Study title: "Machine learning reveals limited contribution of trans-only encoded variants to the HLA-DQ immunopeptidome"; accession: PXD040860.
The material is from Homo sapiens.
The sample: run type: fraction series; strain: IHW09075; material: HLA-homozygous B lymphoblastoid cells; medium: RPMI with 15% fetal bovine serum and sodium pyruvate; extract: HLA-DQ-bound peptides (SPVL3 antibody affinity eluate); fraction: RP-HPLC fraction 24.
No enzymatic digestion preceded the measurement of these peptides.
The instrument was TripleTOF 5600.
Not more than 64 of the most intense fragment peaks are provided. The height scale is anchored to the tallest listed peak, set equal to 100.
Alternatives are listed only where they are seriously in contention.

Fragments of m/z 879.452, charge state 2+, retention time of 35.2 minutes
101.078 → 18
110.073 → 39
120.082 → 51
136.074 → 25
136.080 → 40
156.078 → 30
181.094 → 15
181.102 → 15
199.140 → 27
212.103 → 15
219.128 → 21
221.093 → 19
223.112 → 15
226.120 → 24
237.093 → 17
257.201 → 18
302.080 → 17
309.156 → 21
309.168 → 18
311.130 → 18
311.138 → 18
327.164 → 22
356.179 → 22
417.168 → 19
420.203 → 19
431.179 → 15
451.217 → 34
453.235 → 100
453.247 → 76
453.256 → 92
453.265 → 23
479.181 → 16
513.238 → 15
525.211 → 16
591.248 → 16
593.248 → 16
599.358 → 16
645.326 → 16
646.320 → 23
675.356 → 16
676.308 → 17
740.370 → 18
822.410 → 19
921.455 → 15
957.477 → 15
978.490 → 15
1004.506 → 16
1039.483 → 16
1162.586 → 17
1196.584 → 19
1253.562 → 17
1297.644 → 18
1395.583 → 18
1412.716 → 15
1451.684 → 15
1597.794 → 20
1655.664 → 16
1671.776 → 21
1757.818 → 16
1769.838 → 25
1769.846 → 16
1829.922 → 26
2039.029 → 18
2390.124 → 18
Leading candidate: VVFDTGSSNLWVPSIH
Est. probability: 90%
Chemical formula: C81H120N20O24
Intensity explained: 20%
Cleavages seen: 7 of 15
Measured neutral mass: 1756.889 Da
Order not fixed by the main ion series: G6-V12, S14-I15
Peak annotations:
101.078 → 18 none
110.073 → 39 immonium H
120.082 → 51 immonium F
136.074 → 25 none
136.080 → 40 none
156.078 → 30 y1
181.094 → 15 none
181.102 → 15 none
199.140 → 27 b2
212.103 → 15 none
219.128 → 21 none
221.093 → 19 none
223.112 → 15 none
226.120 → 24 none
237.093 → 17 none
257.201 → 18 none
302.080 → 17 none
309.156 → 21 none
309.168 → 18 none
311.130 → 18 none
311.138 → 18 none
327.164 → 22 none
356.179 → 22 y3
417.168 → 19 none
420.203 → 19 none
431.179 → 15 none
451.217 → 34 none
453.235 → 100 none
453.247 → 76 y4
453.256 → 92 none
453.265 → 23 none
479.181 → 16 none
513.238 → 15 none
525.211 → 16 none
591.248 → 16 none
593.248 → 16 none
599.358 → 16 none
645.326 → 16 none
646.320 → 23 none
675.356 → 16 none
676.308 → 17 none
740.370 → 18 none
822.410 → 19 none
921.455 → 15 none
957.477 → 15 none
978.490 → 15 none
1004.506 → 16 none
1039.483 → 16 none
1162.586 → 17 none
1196.584 → 19 y11
1253.562 → 17 none
1297.644 → 18 y12
1395.583 → 18 none
1412.716 → 15 y13
1451.684 → 15 none
1597.794 → 20 none
1655.664 → 16 none
1671.776 → 21 none
1757.818 → 16 none
1769.838 → 25 none
1769.846 → 16 none
1829.922 → 26 none
2039.029 → 18 none
2390.124 → 18 none